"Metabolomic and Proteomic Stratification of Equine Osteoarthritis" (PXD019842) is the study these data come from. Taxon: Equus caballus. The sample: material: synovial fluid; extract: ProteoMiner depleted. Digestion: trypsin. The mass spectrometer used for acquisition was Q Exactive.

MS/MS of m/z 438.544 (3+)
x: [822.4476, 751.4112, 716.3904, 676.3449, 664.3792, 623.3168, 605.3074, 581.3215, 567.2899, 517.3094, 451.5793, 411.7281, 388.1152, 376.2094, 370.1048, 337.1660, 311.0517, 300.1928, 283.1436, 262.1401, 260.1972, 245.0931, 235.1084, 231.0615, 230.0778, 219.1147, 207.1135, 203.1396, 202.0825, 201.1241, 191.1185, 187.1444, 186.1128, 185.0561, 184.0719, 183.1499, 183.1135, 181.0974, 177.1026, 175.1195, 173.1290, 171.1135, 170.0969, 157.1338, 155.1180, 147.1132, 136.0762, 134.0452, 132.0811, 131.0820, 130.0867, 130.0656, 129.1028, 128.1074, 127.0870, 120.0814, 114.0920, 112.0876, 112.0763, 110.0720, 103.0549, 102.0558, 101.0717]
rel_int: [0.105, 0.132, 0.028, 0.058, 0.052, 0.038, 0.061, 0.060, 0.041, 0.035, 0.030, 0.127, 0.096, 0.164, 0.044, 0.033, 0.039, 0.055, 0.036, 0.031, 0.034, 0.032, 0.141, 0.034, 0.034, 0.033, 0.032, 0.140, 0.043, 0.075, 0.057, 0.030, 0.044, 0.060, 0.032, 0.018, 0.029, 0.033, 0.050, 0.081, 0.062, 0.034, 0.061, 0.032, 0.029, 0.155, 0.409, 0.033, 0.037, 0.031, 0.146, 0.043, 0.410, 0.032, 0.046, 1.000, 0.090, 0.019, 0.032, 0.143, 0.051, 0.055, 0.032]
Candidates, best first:
#1 NDDFASFRVDK (very strong, 99%)
Chemical formula: C57H84N16O20
Share of listed intensity explained: 46%
Bond coverage: 7 of 10
Precursor neutral mass: 1312.610 Da
Order taken from the database: N1-D2, D3-F4, R8-V9
What each peak is:
* 112.09 = imm R-NH3
* 120.08 = imm F
* 129.10 = y1-H2O
* 130.09 = y1-NH3
* 147.11 = y1
* 202.08 = a2
* 230.08 = b2
* 262.14 = y2
* 376.21 = y6++
* 411.73 = y7++
* 517.31 = y4
* 664.38 = y5
* 751.41 = y6
* 822.45 = y7